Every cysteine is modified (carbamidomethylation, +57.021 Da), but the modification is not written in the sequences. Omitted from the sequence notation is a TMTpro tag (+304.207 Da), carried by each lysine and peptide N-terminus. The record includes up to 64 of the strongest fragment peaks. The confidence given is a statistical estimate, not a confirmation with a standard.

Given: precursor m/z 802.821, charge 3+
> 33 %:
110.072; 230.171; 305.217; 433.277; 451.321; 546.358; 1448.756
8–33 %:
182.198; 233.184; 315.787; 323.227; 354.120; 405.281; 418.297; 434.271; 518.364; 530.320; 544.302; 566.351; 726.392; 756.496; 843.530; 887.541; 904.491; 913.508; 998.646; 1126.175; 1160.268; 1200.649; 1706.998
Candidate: QLPLMVVGEHKDK, probability 99%
Mods: only the fixed ones
Organism: Mus musculus
Measured neutral mass: 2405.441 Da
Order not fixed by the main ion series: P3-L4, V6-H10
Labelled peaks: y1 451.321, y2 566.351, y3 998.646, b1 433.277, b2 546.358, b4 756.496, b5 887.541, a1 405.281, a2 518.364, H immonium 110.072, tag ion 305.217

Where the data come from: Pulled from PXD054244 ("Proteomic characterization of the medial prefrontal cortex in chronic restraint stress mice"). Species: Mus musculus. Sample conditions: material: medial prefrontal cortex. enzyme=trypsin. Mass spectrometer: Orbitrap Fusion Lumos.